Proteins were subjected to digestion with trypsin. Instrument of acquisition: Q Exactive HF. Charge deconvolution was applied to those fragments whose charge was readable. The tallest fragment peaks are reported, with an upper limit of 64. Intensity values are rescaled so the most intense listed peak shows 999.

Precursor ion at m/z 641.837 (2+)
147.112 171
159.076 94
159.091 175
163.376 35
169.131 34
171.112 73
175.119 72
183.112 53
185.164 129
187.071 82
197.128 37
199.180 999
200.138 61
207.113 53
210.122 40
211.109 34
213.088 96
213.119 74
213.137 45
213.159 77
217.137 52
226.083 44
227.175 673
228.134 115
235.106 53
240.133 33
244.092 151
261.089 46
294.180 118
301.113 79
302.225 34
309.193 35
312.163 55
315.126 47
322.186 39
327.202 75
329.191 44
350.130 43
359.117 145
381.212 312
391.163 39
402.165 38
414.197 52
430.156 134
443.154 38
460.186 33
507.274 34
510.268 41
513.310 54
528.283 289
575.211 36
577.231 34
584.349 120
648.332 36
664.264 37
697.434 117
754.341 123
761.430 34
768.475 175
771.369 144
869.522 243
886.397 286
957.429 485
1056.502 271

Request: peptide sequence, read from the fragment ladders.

The precursor sits at m/z 641.837 with charge 2+, so the neutral mass is 1281.659 Da.

Reading from the C-terminal end, the y series starts at water plus a proton (19.018):
y1 147.112: +128.094 = K
y2 294.180: +147.068 = F
y3 381.212: +87.032 = S
y4 528.283: +147.071 = F
y6 771.369: +243.086 = a gap consistent with D + Q, or E + N, or G + W
y7 886.397: +115.028 = D
y8 957.429: +71.032 = A
y9 1056.502: +99.073 = V
What is left from the last y ion to MH+: 226.16 = a gap consistent with L/I + L/I

What the steps support is {226.16}VAD{243.086}FSFK; they leave the rest open.

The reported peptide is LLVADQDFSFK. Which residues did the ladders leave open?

226.16 Da is LL, whose residues add up to 226.168.
243.086 Da is QD, whose residues add up to 243.086.
The whole peptide comes to 1281.661 Da, against 1281.659 measured.

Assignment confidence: firm
Explained peaks:
y1 147.11
internal AD-CO 159.08
internal VA 171.11
internal LV-CO 185.16
internal AD 187.07
a2 199.18
internal FS-CO 207.11
internal LV 213.16
b2 227.18
internal FS 235.11
internal DQ 244.09
y2 294.18
internal DQD 359.12
y3 381.21
internal QDF 391.16
internal VADQ 414.20
internal ADQD 430.16
y4-H2O 510.27
y4 528.28
y6-NH3 754.34
y6 771.37
y7 886.40
y8 957.43
y9 1056.50